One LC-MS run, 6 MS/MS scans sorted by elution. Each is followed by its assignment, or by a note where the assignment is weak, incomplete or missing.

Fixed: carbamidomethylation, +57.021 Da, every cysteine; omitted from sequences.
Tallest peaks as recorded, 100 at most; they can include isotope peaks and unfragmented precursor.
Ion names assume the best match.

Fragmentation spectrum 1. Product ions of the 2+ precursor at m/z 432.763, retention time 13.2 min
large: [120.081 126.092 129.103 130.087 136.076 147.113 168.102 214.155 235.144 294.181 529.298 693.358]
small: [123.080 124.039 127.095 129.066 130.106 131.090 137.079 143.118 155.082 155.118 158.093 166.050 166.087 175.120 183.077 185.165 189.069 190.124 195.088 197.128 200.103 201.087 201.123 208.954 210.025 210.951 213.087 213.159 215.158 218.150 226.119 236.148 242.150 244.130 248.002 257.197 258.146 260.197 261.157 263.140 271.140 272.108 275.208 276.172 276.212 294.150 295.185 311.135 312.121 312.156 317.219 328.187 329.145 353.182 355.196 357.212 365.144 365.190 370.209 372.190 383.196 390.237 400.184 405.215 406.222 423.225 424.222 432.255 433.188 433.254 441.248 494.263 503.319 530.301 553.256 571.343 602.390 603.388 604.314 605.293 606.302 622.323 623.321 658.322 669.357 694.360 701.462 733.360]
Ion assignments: -
Top candidate: none found
Neutral mass: 863.511 Da

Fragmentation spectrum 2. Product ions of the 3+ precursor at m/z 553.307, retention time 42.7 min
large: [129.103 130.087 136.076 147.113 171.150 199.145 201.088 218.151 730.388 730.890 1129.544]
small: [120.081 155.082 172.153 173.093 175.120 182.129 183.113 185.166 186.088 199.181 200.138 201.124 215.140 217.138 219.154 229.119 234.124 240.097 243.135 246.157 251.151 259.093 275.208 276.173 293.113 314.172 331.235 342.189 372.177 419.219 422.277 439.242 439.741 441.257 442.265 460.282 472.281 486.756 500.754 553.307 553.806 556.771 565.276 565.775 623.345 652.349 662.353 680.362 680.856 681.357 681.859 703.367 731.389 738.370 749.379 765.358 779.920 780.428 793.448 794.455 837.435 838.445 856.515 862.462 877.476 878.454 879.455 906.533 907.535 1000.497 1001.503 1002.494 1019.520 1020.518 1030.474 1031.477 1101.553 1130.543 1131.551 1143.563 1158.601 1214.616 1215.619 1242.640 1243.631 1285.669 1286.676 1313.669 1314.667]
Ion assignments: 147.11 y(1) +K, 218.15 y(2) +A, 331.24 y(3) +L, 460.28 y(4) +E, 623.35 y(5) +Y, 1019.52 y(10), 652.35 y(12)(2+) +QR, 680.86 y(13)(2+) +G, 730.39 y(14)(2+) +V, 779.92 y(15)(2+) +V, 199.15 b(2) +VV, 129.10 y(1)-H2O, 130.09 y(1)-NH3, 200.14 y(2)-H2O, 201.12 y(2)-NH3, 442.27 y(4)-H2O, 1002.49 y(10)-NH3, 1158.60 y(11)-NH3, 1285.67 y(12)-H2O, 171.15 a(2), 553.31 parent(3+), 155.08 internal PG, 186.09 internal GQ, 215.14 internal EL-CO, 243.14 internal EL, 293.11 internal YE, 314.17 internal ELA, 342.19 internal GQR, 439.24 internal GQRP, 441.26 internal VGQR, 136.08 imm Y, 172.15 a(2) isotope, 219.15 y(2) isotope, 681.36 y(13)(2+) isotope, 681.86 y(13)(2+) 2nd isotope, 730.89 y(14)(2+) isotope, 731.39 y(14)(2+) 2nd isotope, 780.43 y(15)(2+) isotope, 1020.52 y(10) isotope, 1286.68 y(12)-H2O isotope
Top candidate: VVVGQRPGGANYELAK (99%)
Explained intensity: 58%; Neutral mass: 1656.899 Da

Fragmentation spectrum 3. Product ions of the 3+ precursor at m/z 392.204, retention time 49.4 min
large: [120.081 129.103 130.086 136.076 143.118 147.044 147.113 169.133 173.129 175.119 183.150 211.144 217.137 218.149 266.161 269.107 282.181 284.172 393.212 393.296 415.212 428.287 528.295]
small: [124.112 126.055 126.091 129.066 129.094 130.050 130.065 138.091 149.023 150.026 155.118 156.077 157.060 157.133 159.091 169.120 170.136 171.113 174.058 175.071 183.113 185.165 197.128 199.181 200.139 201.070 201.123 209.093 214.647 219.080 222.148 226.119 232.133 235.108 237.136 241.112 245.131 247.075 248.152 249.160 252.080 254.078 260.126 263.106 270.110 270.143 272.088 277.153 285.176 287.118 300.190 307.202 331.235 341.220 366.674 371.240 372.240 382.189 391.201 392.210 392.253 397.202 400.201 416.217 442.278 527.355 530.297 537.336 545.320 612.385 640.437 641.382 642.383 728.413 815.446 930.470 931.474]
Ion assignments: 147.11 y(1) +K, 284.17 y(2) +H, 415.21 y(3) +M, 528.30 y(4) +I, 641.38 y(5) +L, 728.41 y(6) +S, 815.45 y(7) +S, 930.47 y(8) +D, 245.13 b(2) +IM, 129.10 y(1)-H2O, 130.09 y(1)-NH3, 266.16 y(2)-H2O, 397.20 y(3)-H2O, 217.14 a(2), 285.18 y(2) isotope, 416.22 y(3) isotope, 642.38 y(5) isotope, 931.47 y(8) isotope
Top candidate: IMDSSLIMHK (99%)
Explained intensity: 26%; Neutral mass: 1173.590 Da

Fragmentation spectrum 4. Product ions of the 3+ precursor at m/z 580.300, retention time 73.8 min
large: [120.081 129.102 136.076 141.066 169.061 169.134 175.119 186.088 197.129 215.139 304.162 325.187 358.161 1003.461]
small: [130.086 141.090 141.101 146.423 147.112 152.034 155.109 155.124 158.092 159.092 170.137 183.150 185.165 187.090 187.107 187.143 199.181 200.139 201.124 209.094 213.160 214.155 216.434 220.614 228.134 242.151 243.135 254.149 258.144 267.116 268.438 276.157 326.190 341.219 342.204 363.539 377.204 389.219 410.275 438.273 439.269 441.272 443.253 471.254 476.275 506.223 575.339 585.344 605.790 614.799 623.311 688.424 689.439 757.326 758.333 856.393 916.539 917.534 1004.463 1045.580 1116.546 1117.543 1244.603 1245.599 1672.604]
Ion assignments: 175.12 y(1) +R, 304.16 y(2) +E, 506.22 y(4) +SD, 757.33 y(6) +NH, 856.39 y(7) +V, 1003.46 y(8) +F, 1116.55 y(9) +I, 1244.60 y(10) +Q, 186.09 b(2) +AN, 169.06 b(2)-NH3, 158.09 a(2), 325.19 internal NIP, 341.22 internal VQI, 389.22 internal QIF, 438.27 internal IPVQ, 585.34 internal PVQIF, 120.08 imm F, 187.09 b(2) isotope, 326.19 internal NIP isotope, 758.33 y(6) isotope, 1004.46 y(8) isotope, 1117.54 y(9) isotope, 1245.60 y(10) isotope
Top candidate: ANIPVQIFVNHSDER (99%)
Explained intensity: 45%; Neutral mass: 1737.878 Da

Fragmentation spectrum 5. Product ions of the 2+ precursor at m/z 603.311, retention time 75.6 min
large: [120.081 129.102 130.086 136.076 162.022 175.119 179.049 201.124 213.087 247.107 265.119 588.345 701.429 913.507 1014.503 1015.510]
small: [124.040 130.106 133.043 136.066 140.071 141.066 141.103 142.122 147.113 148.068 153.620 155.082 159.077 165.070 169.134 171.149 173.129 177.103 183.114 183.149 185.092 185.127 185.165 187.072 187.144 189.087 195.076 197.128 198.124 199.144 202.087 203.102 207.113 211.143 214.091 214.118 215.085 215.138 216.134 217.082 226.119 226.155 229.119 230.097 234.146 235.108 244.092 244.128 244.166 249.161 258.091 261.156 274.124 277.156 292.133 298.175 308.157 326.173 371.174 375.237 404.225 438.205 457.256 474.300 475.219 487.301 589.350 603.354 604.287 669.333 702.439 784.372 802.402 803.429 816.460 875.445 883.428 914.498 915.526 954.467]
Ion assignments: 175.12 y(1) +R, 375.24 y(3) +SL, 474.30 y(4) +V, 588.35 y(5) +N, 701.43 y(6) +I, 816.46 y(7) +D, 913.51 y(8) +P, 457.26 y(8)(2+), 265.12 a(2), 326.17 internal PDI, 136.08 imm Y, 589.35 y(5) isotope, 702.44 y(6) isotope
Top candidate: EYPDINVSLR (98%)
Explained intensity: 22%; Neutral mass: 1204.607 Da

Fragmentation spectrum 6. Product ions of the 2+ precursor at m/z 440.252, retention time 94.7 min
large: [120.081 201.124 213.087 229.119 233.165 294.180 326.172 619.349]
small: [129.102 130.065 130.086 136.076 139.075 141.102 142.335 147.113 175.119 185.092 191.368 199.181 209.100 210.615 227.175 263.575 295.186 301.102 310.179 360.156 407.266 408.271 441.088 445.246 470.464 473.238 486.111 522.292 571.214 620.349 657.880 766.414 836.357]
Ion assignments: 147.11 y(1) +K, 294.18 y(2) +F, 407.27 y(3) +L, 522.29 y(4) +D, 619.35 y(5) +P, 310.18 y(5)(2+), 766.41 y(6) +F, 473.24 b(4), 129.10 y(1)-H2O, 130.09 y(1)-NH3, 233.17 a(2), 445.25 a(4), 185.09 internal PD-CO, 201.12 internal DL-CO, 213.09 internal PD, 229.12 internal DL, 326.17 internal PDL, 360.16 internal FPD, 120.08 imm F, 295.19 y(2) isotope, 408.27 y(3) isotope, 620.35 y(5) isotope
Top candidate: IFPDLFK (95%)
Explained intensity: 81%; Neutral mass: 878.489 Da

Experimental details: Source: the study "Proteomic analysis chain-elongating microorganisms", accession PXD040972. A chain-elongating enrichment culture dominated by Clostridium kluyveri was grown in batch bioreactors with ethanol as the only substrate (or with added acetate or butyrate) to test whether the catabolic stoichiometry shifts, for example to direct ethanol-to-hexanoate conversion. Whole-cell shotgun proteomics compared biomass from the inoculum with samples taken at the start of later metabolic phases of the ethanol-only batch, each injected in technical replicate. Proteins were subjected to digestion with trypsin. Instrument used: Q Exactive. Fragmentation used: HCD.